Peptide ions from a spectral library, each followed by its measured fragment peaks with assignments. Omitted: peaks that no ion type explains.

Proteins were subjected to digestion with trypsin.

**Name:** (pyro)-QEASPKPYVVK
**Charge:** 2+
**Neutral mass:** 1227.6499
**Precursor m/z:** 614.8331
ProductMz,norm. int.,Ion
102.055,20,imm(E)
136.075,18,imm(Y)
147.112,100,y1
246.181,42,y2
284.125,12,a3
312.122,17,b3
360.191,24,int PYV
381.139,11,b4-H2O
399.154,19,b4
585.337,57,int PKPYV
605.370,63,y5
721.353,12,b7
733.466,12,y6
830.515,93,y7
884.417,55,b8
917.539,29,y8
955.492,16,a9
965.473,13,b9-H2O
983.485,39,b9
Est. probability: 99%

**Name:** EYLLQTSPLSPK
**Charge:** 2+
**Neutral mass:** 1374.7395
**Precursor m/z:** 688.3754
ProductMz,norm. int.,Ion
129.102,92,y1-H2O
136.075,28,imm(Y)
147.113,18,y1
242.148,12,int LQ
244.168,47,y2
265.119,91,a2
275.104,17,b2-H2O
293.113,100,b2
298.176,12,int SPL
331.198,22,y3
388.187,29,b3-H2O
406.196,37,b3
628.366,38,y6
729.419,87,y7
840.451,49,y8-NH3
857.473,86,y8
970.557,84,y9
1083.638,38,y10
Est. probability: 99%

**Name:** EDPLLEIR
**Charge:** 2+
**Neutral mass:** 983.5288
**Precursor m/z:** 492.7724
ProductMz,norm. int.,Ion
175.121,15,y1
183.149,39,int PL-CO
211.144,20,int PL
217.082,9,a2
288.203,33,y2
370.737,56,y6^2+
417.246,37,y3
437.200,9,b4-H2O
530.330,100,y4
643.413,69,y5
740.467,84,y6
Est. probability: 99%

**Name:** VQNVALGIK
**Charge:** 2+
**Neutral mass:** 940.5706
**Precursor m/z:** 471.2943
ProductMz,norm. int.,Ion
129.102,72,y1-H2O
147.113,24,y1
228.134,32,b2
317.219,27,y3
325.151,9,b3-NH3
342.178,12,b3
430.304,21,y4
501.341,38,y5
600.412,15,y6
714.450,100,y7
825.481,36,y8-NH3
842.509,23,y8
Est. probability: 99%

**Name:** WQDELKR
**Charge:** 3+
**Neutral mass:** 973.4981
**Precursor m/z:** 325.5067
ProductMz,norm. int.,Ion
102.055,12,imm(E)
112.087,3,imm(R-NH3)
159.091,55,imm(W)
175.118,39,y1
286.187,7,y2-NH3
303.214,34,y2
385.710,41,y6-H2O^2+
416.299,39,y3
527.330,6,y4-H2O
545.341,17,y4
660.369,26,y5
771.403,100,y6-NH3
Est. probability: 99%